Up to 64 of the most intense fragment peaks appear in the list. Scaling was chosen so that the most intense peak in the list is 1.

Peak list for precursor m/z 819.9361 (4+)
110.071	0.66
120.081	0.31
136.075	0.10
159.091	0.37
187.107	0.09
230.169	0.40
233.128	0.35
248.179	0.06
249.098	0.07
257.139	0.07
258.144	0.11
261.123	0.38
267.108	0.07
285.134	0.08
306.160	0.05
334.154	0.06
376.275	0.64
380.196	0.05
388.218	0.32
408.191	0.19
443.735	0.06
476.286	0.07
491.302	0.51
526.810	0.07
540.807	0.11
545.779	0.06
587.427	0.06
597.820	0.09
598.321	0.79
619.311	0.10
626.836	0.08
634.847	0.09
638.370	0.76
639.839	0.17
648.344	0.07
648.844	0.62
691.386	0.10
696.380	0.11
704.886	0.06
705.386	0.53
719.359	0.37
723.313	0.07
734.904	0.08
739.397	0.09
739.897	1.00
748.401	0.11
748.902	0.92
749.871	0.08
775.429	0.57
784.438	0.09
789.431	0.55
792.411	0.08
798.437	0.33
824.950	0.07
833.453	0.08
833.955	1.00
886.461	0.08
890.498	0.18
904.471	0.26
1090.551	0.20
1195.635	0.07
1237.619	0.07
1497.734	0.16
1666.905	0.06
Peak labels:
376.28: y1
491.30: y2
638.37: y3
775.43: y4
388.22: y4²⁺
904.47: y5
1090.55: y6
545.78: y6²⁺
1237.62: y7
619.31: y7²⁺
1497.73: y9
587.43: b1
476.29: b4²⁺
540.81: b5²⁺
1195.64: b6
598.32: b6²⁺
648.84: b7²⁺
705.39: b8²⁺
748.90: b9²⁺
798.44: b10²⁺
1666.91: b11
833.96: b11²⁺
890.50: b12²⁺
886.46: y5-H2O
443.74: y5-H2O²⁺
639.84: b7-H2O²⁺
696.38: b8-H2O²⁺
739.90: b9-H2O²⁺
789.43: b10-H2O²⁺
824.95: b11-H2O²⁺
187.11: SV internal
233.13: PY-CO internal
249.10: EH-H2O internal
257.14: HF-CO internal
258.14: SVA internal
261.12: PY internal
267.11: EH internal
285.13: HF internal
306.16: FW-CO internal
334.15: FW internal
408.19: PYF internal
723.31: PYFWE internal
110.07: H immonium
120.08: F immonium
136.08: Y immonium
159.09: W immonium
230.17: cleaved tag
Sequence: [TMT6plex]-K[TMT6plex]YSNEDTLSVALPYFWEHFDK[TMT6plex], 99%
Error: +1.3 ppm; Bonds covered: 17 of 20; Residues whose order the peaks leave open: Y2-N4, P13-Y14

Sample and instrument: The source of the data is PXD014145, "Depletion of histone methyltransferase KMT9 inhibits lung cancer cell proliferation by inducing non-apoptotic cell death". The sample was sourced from Homo sapiens. Experimental condition: strain: A549; material: cells; time: 3 days after transfection; medium: DMEM with 10% fetal calf serum; mixed conditions: siControl and siKMT9alpha knock-down, 4 replicates each. The protease here was trypsin. Fragmentation was carried out by HCD, with Q Exactive as the instrument.